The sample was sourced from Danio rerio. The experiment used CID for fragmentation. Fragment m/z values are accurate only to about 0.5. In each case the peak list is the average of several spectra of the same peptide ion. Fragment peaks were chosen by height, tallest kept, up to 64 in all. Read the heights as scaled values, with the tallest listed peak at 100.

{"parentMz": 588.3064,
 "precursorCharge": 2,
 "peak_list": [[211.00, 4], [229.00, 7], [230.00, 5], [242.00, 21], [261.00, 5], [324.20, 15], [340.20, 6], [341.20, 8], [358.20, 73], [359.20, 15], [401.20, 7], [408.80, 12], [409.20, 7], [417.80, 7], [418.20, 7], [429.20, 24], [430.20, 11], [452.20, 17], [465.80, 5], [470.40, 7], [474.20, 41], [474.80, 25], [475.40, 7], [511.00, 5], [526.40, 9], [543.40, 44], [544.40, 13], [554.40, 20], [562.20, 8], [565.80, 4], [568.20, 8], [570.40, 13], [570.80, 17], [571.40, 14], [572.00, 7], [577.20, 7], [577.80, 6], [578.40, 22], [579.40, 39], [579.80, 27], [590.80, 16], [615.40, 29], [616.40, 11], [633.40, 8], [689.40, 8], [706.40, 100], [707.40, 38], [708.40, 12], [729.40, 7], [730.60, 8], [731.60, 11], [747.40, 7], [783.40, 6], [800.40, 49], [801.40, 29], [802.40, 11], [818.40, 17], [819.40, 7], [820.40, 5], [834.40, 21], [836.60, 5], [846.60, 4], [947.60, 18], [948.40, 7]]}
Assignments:
mz,ion
706.40,y7
358.20,y4
800.40,b7-H2O
543.40,y6
474.20,y9^2+
579.40,precursor-H2O^2+
707.40,y7 13C
615.40,b5-H2O
429.20,y5
834.40,y8
947.60,y9
818.40,b7
452.20,b4-H2O
359.20,y4 13C
324.20,b3-H2O
544.40,y6 13C
616.40,b5-H2O 13C
633.40,b5
341.20,y4-NH3
689.40,y7-NH3
819.40,b7 13C
417.80,y8^2+
229.00,b2
470.40,b4
948.40,y9 13C
729.40,b6-H2O
747.40,b6
340.20,y4-H2O
Peptide call: EVLQYNAPGGK - very high
Mods: none
Matched intensity: 62%
Bonds covered: 6 of 10